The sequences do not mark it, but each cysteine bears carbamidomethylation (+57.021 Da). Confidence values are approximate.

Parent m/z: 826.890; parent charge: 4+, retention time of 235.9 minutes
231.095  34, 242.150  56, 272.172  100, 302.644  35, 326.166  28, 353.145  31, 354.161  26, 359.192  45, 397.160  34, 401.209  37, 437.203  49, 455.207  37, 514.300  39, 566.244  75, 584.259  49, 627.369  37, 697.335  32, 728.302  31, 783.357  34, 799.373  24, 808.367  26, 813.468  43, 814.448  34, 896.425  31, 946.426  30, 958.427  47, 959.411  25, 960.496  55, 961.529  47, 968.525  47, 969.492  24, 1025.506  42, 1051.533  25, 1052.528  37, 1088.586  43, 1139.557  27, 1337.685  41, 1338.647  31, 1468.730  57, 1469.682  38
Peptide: AMGHPSFVMSNSFTNQVMAQIELWTHPDK with an M+1 precursor - 40% / AMGHPSFVMSN(+0.98)SFTNQVMAQIELWTHPDK - 5% / AMGHPSFVMSNSFTN(+0.98)QVMAQIELWTHPDK - 5%
Identified fragments, assuming the first: 1468.730 -> y12, 958.427 -> b9, 359.192 -> y3, 1025.506 -> y8, 1337.685 -> y11, 397.160 -> b4

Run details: The sample analysed here came from Homo sapiens. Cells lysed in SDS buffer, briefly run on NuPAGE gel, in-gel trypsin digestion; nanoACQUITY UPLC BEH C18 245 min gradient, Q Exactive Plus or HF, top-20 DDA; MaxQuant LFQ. Conditions of this sample: strain: OVISE; material: cultured cells; genotype: ARID1A mutant with tet-inducible wild-type ARID1A; treatment: doxycycline (ARID1A induction); dose: 1 µg/ml; time: 96 h; medium: RPMI 1640 with 10% fetal calf serum. The data were collected using HCD fragmentation.